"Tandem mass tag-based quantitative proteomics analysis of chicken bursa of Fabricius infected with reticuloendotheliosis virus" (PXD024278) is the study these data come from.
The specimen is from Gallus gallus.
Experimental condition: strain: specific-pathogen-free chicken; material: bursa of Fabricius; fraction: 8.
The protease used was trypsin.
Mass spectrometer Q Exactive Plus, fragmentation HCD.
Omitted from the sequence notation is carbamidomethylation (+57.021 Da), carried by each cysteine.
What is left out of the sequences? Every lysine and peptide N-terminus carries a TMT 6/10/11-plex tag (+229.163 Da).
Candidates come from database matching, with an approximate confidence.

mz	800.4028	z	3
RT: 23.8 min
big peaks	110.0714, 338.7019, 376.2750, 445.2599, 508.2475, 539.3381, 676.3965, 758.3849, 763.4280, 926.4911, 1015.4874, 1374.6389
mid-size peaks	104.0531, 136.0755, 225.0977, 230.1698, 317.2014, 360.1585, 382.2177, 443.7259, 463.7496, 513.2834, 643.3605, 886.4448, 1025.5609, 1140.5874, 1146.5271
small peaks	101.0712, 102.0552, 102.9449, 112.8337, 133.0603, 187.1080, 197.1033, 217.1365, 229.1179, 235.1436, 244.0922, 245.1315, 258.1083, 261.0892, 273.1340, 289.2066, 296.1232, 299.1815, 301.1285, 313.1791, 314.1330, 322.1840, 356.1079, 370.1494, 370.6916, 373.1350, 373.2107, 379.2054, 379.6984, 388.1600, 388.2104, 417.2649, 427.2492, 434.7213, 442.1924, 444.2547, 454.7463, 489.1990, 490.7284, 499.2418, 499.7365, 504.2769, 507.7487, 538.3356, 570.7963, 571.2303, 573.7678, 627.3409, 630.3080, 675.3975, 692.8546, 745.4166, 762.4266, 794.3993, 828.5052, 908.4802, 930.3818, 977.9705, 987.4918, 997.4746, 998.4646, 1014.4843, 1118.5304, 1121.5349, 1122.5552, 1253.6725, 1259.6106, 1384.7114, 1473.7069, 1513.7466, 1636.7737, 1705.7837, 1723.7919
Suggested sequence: SQPTDQEMLDVYSHYK
Reliability: high, 99%
Modified residues: only the fixed ones; Formula: C100[13C]8H165N23[15N]2O34S; Precursor mass error: -0.6 ppm; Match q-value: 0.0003; Species: Gallus gallus; Observed mass: 2398.187 Da; Order taken from the database: P3-T4
Fragment annotation: 101.0712 immonium Q | 102.0552 immonium E | 104.0531 immonium M | 110.0714 immonium H | 136.0755 immonium Y | 197.1033 int(SH-28) | 217.1365 int(ML-28) | 225.0977 int(SH) | 229.1179 int(LD) | 230.1698 tag ion | 244.0922 int(DQ) | 245.1315 int(ML) | 258.1083 int(QE) | 261.0892 int(EM) | 273.1340 int(HY-28) | 289.2066 a(1) | 296.1232 int(PTD-18) | 301.1285 int(HY) | 314.1330 int(PTD) | 317.2014 b(1) | 338.7019 y(3)^2+ | 360.1585 int(MLD) | 370.1494 int(YSH-18) | 373.1350 int(DQE) | 373.2107 y(4)-18^2+ | 376.2750 y(1) | 382.2177 y(4)^2+ | 388.1600 int(YSH) | 417.2649 a(2) | 427.2492 b(2)-18 | 442.1924 int(QPTD) | 445.2599 b(2) | 454.7463 y(5)-18^2+ | 463.7496 y(5)^2+ | 489.1990 int(EMLD) | 504.2769 y(6)-18^2+ | 513.2834 y(6)^2+ | 539.3381 y(2) | 570.7963 y(7)^2+ | 571.2303 int(PTDQE) | 627.3409 y(8)^2+ | 643.3605 b(4) | 676.3965 y(3) | 692.8546 y(9)^2+ | 745.4166 y(4)-18 | 758.3849 b(5) | 763.4280 y(4) | 794.3993 parent-18^3+ | 886.4448 b(6) | 908.4802 y(5)-18 | 926.4911 y(5) | 977.9705 y(14)^2+ | 987.4918 a(7) | 997.4746 b(7)-18 | 998.4646 b(7)-17 | 1015.4874 b(7) | 1025.5609 y(6) | 1118.5304 a(8) | 1140.5874 y(7) | 1146.5271 b(8) | 1253.6725 y(8) | 1259.6106 b(9) | 1374.6389 b(10) | 1384.7114 y(9) | 1473.7069 b(11) | 1513.7466 y(10) | 1636.7737 b(12) | 1705.7837 b(13)-18 | 1723.7919 b(13)